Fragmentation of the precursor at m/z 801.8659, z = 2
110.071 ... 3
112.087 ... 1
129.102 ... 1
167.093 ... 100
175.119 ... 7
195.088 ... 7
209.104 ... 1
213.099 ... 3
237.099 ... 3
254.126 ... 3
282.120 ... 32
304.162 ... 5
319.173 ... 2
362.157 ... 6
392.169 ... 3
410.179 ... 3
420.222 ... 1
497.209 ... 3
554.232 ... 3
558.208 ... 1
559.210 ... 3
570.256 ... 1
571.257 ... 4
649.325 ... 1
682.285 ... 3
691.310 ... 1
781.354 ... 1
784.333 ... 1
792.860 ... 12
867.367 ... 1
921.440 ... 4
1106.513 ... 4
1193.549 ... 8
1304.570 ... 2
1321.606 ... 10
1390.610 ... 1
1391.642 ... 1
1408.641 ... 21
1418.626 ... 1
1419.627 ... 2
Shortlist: {"H[Carbamidomethyl]SQSGQGQSTQTGSR": "60%", "[Carbamidomethyl]-HSQSGQGQSTQTGSR": "30%"}
The site of the modification is ambiguous.
Organism: Homo sapiens
Peak assignments (top candidate): a(1) at 167.093; b(2) at 282.120; y(14) at 1408.641; parent-H2O++ at 792.860; y(13) at 1321.606; y(12) at 1193.549; y(1) at 175.119; y(9) at 921.440; y(11) at 1106.513; b(6) at 682.285; a(2) at 254.126; immonium H at 110.071; b(3)-H2O at 392.169; b(3) at 410.179; b(4) at 497.209; b(5) at 554.232; y(3) at 319.173; y(13)-NH3 at 1304.570; y(14)-H2O at 1390.610; b(8) at 867.367; y(4) at 420.222; immonium R-NH3 at 112.087; y(6) at 649.325

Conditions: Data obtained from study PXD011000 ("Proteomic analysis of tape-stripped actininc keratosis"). Origin (species): Homo sapiens. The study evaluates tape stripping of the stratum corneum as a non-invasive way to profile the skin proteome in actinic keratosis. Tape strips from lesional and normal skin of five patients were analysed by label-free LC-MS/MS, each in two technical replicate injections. Sample details: material: skin stratum corneum (tape strip); clinical group: actinic keratosis lesion. Cleaved with trypsin. Instrument used: Q Exactive. Fragmentation used: HCD.